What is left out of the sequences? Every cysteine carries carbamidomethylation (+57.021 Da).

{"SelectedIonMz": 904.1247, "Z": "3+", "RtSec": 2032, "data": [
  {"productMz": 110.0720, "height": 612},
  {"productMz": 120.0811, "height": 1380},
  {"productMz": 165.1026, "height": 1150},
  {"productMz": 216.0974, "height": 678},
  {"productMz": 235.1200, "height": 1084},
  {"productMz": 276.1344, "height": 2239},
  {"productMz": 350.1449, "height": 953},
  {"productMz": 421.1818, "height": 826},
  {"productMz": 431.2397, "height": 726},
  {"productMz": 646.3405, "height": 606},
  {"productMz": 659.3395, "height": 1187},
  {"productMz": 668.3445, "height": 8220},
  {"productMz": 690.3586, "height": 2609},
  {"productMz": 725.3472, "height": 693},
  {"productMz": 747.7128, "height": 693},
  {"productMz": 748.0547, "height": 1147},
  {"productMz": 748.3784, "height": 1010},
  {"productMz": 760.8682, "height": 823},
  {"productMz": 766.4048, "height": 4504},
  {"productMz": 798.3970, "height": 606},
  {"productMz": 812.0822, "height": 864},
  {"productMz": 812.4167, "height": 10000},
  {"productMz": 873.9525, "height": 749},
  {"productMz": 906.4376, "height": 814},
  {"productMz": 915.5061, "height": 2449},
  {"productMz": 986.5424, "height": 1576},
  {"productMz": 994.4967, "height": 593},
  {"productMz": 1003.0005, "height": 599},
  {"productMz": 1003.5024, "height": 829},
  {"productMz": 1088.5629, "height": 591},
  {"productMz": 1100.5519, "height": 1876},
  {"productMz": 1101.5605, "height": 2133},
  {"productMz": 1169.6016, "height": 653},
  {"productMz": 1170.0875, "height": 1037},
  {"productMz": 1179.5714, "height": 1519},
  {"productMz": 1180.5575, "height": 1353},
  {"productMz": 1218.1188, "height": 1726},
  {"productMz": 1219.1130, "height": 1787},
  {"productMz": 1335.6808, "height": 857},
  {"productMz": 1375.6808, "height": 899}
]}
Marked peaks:
mz,ion
690.36,y6
915.51,y8 +PK
986.54,y9 +A
1101.56,y10 +D
1335.68,y12 +PH
668.34,y12(2+)
766.40,y14(2+) +PV
1003.00,y18(2+)
1169.60,y21(2+) +PHV
812.42,y22(3+) +P
276.13,b2 +FQ
1179.57,b10
1375.68,b12 +PV
659.34,y12-H2O(2+)
994.50,y18-NH3(2+)
235.12,int PH
350.14,int PHD
421.18,int PHDA
431.24,int PPHV
110.07,immonium H
120.08,immonium F
1003.50,y18(2+) iso1
Leading candidate: FQPPHVQMVDPVPHDAPKPPGYTR, fairly confident
Modified residues: none; Chemical formula: C124H184N34O33S; Monoisotopic mass: 2709.3486 Da; Share of listed intensity explained: 72%; From protein: Metallophosphoesterase domain-containing protein 1 (MPPED1, O15442); Protein's organism: Homo sapiens; Precursor neutral mass: 2709.352 Da; Order taken from the database: F1-Q2, P4-V6, Q7-D10, P11-V12, P13-H14, P17-K18, P19-R24

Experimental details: The origin of the sample is Homo sapiens. Protease: trypsin. The fragmentation method was HCD.